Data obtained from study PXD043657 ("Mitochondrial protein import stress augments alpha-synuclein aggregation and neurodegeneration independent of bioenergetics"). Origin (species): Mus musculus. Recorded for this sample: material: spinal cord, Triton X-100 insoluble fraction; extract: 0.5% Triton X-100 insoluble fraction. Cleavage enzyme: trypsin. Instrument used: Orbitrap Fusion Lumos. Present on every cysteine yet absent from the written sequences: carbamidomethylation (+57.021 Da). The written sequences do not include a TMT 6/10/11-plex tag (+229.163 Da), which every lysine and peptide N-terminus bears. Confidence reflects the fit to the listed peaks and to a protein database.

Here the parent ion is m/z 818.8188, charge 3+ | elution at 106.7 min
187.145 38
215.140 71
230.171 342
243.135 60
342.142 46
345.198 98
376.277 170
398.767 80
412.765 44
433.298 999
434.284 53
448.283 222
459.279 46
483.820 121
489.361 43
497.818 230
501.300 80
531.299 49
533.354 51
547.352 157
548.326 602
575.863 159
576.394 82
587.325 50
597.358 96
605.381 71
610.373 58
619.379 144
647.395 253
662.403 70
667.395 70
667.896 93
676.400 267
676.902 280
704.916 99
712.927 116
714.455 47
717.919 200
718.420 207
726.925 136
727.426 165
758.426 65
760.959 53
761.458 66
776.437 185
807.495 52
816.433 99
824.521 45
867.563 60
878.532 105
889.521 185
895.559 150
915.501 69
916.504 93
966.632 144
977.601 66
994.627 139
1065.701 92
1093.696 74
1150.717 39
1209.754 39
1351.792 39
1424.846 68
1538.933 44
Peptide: DRLPLAVVGSNTIIEVN(deam)GK
Probability correct: 98%
Molecular formula: C103[13C]8H190N26[15N]2O33 | Precursor mass error: +3.5 ppm | Explained intensity: 82% | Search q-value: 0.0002 | Observed mass: 2453.435 Da | Residues the ladder does not order: L3-L5
Annotation:
187.15: internal TI-CO
215.14: internal TI
230.17: cleaved tag
243.14: internal IE
345.20: b1
376.28: y1
412.77: b5++
433.30: y2
448.28: b6++
497.82: b7++
501.30: b2
531.30: y3-NH3
547.35: b8++
548.33: y3
575.86: b9++
597.36: b3-NH3
610.37: b10-H2O++
619.38: b10++
647.40: y4
667.40: b11-H2O++
667.90: b11-H2O++ isotope
676.40: b11++
676.90: b11++ isotope
717.92: b12-H2O++
718.42: b12-H2O++ isotope
726.93: b12++
727.43: b12++ isotope
758.43: y5-H2O
776.44: y5
807.50: b5-NH3
824.52: b5
867.56: a6
878.53: b6-NH3
889.52: y6
895.56: b6
966.63: a7
977.60: b7-NH3
994.63: b7
1065.70: a8
1093.70: b8
1150.72: b9
1351.79: b11